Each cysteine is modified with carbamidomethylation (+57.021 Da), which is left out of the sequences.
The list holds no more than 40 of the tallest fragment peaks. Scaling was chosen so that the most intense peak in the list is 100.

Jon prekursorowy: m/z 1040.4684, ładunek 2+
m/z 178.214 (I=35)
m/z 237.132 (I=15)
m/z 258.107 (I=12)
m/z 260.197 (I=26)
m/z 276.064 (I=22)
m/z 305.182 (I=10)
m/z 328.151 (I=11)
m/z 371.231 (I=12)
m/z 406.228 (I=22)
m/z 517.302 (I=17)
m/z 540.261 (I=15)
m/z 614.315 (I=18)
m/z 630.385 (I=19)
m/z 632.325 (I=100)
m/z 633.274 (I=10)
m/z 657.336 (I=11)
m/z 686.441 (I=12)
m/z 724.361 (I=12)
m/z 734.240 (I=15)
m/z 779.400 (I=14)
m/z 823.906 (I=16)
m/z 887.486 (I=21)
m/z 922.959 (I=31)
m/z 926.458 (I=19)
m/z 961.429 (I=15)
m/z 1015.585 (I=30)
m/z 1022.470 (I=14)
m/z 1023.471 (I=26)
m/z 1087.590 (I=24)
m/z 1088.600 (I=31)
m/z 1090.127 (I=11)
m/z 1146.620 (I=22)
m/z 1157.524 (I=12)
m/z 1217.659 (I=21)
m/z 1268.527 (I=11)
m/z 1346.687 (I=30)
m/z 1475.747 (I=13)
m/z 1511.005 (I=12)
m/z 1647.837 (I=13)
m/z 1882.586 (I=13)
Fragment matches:
ion	m/z
y2	260.197
y4	517.302
y5	630.385
y7	887.486
y8	1015.585
y9	1146.620
y10	1217.659
y11	1346.687
y12	1475.747
y14^2	823.906
y16^2	961.429
b7	734.240
y3-17	371.231
Interpretation: SACDGNEEAMKEQLEQLK
Assignment confidence: 99%
Not ruled out: none in contention
Modifications: only the fixed ones
Calculated monoisotopic mass: 2078.9249 Da
Mass error: -1.3 ppm
Explained intensity: 32%
Protein match: Spectrin alpha chain, erythrocytic 1 (SPTA1, P02549)
Location: 1569-1586
Protein's organism: Homo sapiens
Neutral mass: 2078.922 Da
Peptide ends: one end was not made by the enzyme
Order taken from the database: S1-A2, C3-D4, G5-N6, E12-Q13, E15-Q16, L17-K18

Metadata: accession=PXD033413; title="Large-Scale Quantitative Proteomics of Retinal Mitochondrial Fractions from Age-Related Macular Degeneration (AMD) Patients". Sample source (organism): Homo sapiens. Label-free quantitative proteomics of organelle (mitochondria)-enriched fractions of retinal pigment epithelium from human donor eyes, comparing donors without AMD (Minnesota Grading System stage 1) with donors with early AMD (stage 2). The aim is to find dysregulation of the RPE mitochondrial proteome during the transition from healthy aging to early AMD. The sample: material: retinal pigment epithelium, organelle-enriched fraction; clinical group: early AMD (Minnesota Grading System stage 2). The proteins had been digested by trypsin. Recorded on Orbitrap Fusion Lumos.